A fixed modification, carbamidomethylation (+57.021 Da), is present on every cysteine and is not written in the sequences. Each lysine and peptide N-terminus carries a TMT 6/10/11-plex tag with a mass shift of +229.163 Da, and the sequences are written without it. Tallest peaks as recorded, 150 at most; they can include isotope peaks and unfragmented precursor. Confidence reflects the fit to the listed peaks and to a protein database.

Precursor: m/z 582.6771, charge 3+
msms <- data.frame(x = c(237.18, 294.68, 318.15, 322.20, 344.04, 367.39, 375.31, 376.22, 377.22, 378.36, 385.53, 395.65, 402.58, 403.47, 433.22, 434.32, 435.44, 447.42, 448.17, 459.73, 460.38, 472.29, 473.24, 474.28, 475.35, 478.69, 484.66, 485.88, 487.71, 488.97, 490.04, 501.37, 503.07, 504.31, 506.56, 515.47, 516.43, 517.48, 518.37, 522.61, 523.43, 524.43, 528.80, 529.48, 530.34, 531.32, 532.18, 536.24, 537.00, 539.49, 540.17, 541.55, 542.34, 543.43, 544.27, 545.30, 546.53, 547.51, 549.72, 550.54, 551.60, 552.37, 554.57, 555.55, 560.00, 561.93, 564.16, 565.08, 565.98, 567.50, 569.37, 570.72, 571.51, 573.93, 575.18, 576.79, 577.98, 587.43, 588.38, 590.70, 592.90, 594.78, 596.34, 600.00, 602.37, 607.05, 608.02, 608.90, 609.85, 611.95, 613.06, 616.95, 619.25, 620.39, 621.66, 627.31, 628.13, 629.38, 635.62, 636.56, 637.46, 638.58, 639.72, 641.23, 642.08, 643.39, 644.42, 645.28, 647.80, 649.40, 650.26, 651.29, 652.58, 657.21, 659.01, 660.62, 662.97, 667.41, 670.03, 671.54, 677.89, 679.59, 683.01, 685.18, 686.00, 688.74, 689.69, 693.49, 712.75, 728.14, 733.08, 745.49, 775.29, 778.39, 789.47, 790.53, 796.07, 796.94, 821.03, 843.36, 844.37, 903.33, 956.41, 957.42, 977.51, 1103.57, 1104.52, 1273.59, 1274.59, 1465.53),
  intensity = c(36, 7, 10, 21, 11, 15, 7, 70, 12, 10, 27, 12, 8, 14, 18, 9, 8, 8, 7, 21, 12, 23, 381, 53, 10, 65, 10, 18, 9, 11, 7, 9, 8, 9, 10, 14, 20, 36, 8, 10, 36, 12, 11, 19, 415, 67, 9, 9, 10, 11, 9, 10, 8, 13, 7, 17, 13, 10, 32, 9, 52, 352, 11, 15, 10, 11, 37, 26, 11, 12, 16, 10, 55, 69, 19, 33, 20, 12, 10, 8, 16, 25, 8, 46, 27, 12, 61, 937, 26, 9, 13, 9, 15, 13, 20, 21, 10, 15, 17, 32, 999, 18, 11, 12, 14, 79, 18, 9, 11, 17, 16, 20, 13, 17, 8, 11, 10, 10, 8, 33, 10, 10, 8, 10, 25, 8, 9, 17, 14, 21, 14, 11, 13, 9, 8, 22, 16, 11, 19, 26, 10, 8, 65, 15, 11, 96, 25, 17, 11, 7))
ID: AGALEGDLFIGPK [more likely than not]; else AGALEGDIFIGPK [less likely]
I/L variants: identical fragment masses.
Ions assigned for the leading candidate: 237.18 (y2++) | 322.20 (y4++) | 376.22 (y1+) | 377.22 (y1+ 13C) | 473.24 (y2+) | 474.28 (y2+ 13C) | 478.69 (b8++) | 530.34 (y3+) | 531.32 (y3+ 13C) | 552.37 (b9++) | 608.90 (b10++) | 637.46 (b11++) | 643.39 (y4+) | 644.42 (y4+ 13C) | 790.53 (y5+) | 843.36 (b7+) | 844.37 (b7+ 13C) | 956.41 (b8+) | 957.42 (b8+ 13C) | 1103.57 (b9+) | 1104.52 (b9+ 13C)

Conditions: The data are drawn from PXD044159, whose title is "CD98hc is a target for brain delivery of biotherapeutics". Source species: Homo sapiens. Digested with trypsin. The peptide ions were fragmented by CID; the mass spectrometer was Orbitrap Fusion. MS2 resolution: low (0.5 m/z tolerance).